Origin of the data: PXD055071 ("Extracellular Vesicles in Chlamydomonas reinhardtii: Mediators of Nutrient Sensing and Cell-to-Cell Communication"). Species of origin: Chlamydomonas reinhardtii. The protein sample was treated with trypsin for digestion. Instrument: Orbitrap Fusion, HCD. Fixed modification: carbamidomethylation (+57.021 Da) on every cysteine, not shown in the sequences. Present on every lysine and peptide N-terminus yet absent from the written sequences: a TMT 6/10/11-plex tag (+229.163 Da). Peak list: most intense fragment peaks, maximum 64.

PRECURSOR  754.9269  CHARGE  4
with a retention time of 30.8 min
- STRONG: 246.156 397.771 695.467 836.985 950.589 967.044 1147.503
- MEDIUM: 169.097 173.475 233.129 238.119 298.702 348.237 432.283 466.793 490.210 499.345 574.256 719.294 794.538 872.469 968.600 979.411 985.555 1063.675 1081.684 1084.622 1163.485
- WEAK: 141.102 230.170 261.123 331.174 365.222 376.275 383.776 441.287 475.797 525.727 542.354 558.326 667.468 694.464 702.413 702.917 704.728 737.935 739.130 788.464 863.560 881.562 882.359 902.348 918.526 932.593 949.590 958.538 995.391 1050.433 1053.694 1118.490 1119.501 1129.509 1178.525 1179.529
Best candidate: VGGVGGTN[+0.9840]LVPYPTATTISPRPFGAK
Estimated confidence: fairly high
Other candidates: none
Chemical formula: C132[13C]8H224N32[15N]2O39 | Matched intensity: 17% | Bond coverage: 9 of 25 | Order taken from the database: V1-V4, G5-N8, P11-Y12, T16-A25
Fragment ions: tag ion = 230.170, y1 = 376.275, b4 = 542.354, y14 3+ = 558.326, y11 2+ = 702.413, y11 2+ M+1 = 702.917, y12 2+ = 737.935, y13 2+ = 788.464, y14 2+ = 836.985, b8 = 872.469, y16-NH3 2+ = 958.538, y16 2+ = 967.044, b9 = 985.555, b10 = 1084.622